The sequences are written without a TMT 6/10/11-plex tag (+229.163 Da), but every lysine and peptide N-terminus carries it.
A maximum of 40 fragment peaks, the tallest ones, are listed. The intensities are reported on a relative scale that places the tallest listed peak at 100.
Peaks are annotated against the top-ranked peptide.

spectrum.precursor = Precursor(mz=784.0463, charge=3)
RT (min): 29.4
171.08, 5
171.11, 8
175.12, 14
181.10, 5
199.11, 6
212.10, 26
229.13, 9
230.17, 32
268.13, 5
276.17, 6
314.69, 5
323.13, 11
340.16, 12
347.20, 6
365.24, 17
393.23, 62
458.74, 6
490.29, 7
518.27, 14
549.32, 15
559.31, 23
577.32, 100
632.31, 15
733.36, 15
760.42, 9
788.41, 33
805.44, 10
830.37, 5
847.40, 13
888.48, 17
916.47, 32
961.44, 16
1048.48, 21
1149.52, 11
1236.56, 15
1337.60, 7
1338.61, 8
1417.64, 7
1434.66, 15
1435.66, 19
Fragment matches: 171.11 = int. PT-CO, 175.12 = y1+, 181.10 = int. PT-H2O, 199.11 = int. PT, 212.10 = int. PN, 230.17 = tag ion, 276.17 = y2+, 340.16 = int. PNQ, 347.20 = y3+, 365.24 = a1+, 393.23 = b1+, 490.29 = b2+, 518.27 = y5+, 549.32 = a3+, 559.31 = b3-H2O+, 577.32 = b3+, 632.31 = y6+, 733.36 = y7+, 760.42 = a5+, 788.41 = b5+, 830.37 = y8-NH3+, 847.40 = y8+, 888.48 = a6+, 916.47 = b6+, 961.44 = y9+, 1048.48 = y10+, 1149.52 = y11+, 1236.56 = y12+, 1337.60 = y13+, 1338.61 = y13+ isotope, 1417.64 = y14-NH3+, 1434.66 = y14+, 1435.66 = y14+ isotope
Leading candidate: YPSPNQPTSTSNNTNGNATR, probability 0.99
Chemical formula: C93[13C]4H153N30[15N]O37 | Calculated monoisotopic mass: 2349.1148 Da | Intensity explained: 92% | Bonds covered: 17 of 19 | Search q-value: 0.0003 | Measured neutral mass: 2349.117 Da | Stretches of unproven order: P4-N5, G16-N17

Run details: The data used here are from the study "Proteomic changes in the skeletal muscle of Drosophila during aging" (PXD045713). Organism: Drosophila melanogaster. Sample conditions: run type: fraction series; strain: w1118; material: thorax (skeletal muscle), male; mixed conditions: age 1 week and 8 weeks; fraction: 13. Peptides were produced with trypsin as the protease. Mass spectrometer Orbitrap Fusion, fragmentation HCD.